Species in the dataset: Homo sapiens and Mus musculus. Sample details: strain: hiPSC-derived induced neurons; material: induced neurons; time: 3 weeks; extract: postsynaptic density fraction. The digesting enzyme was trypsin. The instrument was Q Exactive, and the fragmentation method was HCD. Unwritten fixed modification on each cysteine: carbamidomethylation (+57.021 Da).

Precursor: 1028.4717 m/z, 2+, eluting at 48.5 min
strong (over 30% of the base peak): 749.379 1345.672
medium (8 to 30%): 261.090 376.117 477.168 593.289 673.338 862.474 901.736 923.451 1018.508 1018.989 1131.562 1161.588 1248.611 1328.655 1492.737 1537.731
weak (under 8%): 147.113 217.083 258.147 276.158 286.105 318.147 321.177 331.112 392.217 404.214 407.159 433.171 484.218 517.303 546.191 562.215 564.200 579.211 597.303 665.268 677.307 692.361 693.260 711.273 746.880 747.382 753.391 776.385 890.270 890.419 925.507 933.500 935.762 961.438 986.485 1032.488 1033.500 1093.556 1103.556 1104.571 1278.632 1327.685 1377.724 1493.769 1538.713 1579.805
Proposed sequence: MEDTSFPSGGNAIGVNSASSK (firm, 99%)
Precursor error: +3.6 ppm
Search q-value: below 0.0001
Species: Homo sapiens
Residues the ladder does not order: M1-E2, G10-N11, N16-S17
Marked peaks: 147.11 [y1] | 321.18 [y3] | 392.22 [y4] | 593.29 [y6] | 692.36 [y7] | 749.38 [y8] | 862.47 [y9] | 933.50 [y10] | 1104.57 [y12] | 1161.59 [y13] | 1248.61 [y14] | 1345.67 [y15] | 673.34 [y15^2] | 1492.74 [y16] | 746.88 [y16^2] | 261.09 [b2] | 376.12 [b3] | 477.17 [b4] | 564.20 [b5] | 711.27 [b6] | 1328.66 [y15-NH3] | 546.19 [b5-H2O] | 693.26 [b6-H2O] | 217.08 [internal DT] | 484.22 [internal PSGGNA] | 747.38 [y16^2 isotope]